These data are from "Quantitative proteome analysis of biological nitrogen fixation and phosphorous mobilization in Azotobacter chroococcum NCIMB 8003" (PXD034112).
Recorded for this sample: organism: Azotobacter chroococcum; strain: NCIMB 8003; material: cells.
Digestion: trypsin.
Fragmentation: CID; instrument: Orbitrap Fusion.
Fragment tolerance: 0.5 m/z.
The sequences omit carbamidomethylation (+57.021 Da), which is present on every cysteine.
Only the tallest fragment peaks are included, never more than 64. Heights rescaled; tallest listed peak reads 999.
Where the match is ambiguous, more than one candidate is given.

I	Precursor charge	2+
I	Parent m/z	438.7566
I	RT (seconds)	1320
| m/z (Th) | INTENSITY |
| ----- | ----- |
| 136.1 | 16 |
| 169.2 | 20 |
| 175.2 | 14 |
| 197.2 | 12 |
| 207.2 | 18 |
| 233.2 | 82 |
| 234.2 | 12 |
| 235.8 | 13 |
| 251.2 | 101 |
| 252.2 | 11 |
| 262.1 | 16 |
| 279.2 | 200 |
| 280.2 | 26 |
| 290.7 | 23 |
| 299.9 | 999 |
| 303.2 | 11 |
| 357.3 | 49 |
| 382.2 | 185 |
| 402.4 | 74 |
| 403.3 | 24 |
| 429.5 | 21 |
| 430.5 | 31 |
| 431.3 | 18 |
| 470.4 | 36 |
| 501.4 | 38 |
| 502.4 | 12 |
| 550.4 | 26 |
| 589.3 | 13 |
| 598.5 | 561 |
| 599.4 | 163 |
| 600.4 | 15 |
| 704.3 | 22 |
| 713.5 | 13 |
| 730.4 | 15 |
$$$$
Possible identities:
#1 YDPVVRK (0.99)
Elemental formula: C40H65N11O11
Monoisotopic mass: 875.4865 Da
Mass error: +13.8 ppm
Precursor neutral mass: 875.499 Da
Residues the ladder does not order: Y1-D2, V5-R6
Marked peaks:
mz,ion
251.2,a2 or y4^2
279.2,b2
299.9,y5^2
402.4,y3
403.3,y3 isotope
501.4,y4
502.4,y4 isotope
598.5,y5
599.4,y5 isotope
730.4,b6